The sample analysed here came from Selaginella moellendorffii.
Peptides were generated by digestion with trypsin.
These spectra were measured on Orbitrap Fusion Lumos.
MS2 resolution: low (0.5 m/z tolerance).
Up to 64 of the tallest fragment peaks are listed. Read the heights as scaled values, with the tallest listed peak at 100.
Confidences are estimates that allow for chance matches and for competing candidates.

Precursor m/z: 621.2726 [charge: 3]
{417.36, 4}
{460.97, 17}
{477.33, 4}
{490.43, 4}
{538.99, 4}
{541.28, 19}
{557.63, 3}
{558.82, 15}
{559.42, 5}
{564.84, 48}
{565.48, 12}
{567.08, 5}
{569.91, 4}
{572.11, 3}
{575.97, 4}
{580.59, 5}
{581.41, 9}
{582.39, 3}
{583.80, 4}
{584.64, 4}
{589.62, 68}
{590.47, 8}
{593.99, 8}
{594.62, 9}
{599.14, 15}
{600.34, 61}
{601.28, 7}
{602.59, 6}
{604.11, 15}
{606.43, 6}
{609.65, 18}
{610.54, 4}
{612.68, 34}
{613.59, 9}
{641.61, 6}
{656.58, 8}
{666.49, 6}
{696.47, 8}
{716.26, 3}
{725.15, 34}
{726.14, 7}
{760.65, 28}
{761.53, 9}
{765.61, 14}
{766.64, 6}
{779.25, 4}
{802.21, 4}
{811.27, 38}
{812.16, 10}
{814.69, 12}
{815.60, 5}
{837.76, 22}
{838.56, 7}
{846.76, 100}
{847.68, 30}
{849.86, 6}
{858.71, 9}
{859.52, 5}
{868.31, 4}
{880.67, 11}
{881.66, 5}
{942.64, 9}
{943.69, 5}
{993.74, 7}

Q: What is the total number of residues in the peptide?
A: Peptide length = 17 residues.

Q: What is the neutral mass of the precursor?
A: Result 1860.796 Da; calc: (m/z − 1.00728) × 3.

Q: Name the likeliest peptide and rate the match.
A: GIATAHDFESHDGM[Oxidation]TEK
Conf.: almost certain, 99%

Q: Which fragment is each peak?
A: y15(2+) 846.76, y15(3+) 564.84, y14(2+) 811.27, y12(2+) 725.15, y13(2+) 760.65, y14(3+) 541.28, y8(2+) 460.97, y10(2+) 599.14, y5 581.41, b16(2+) 858.71, b11(2+) 583.80, y5 13C 582.39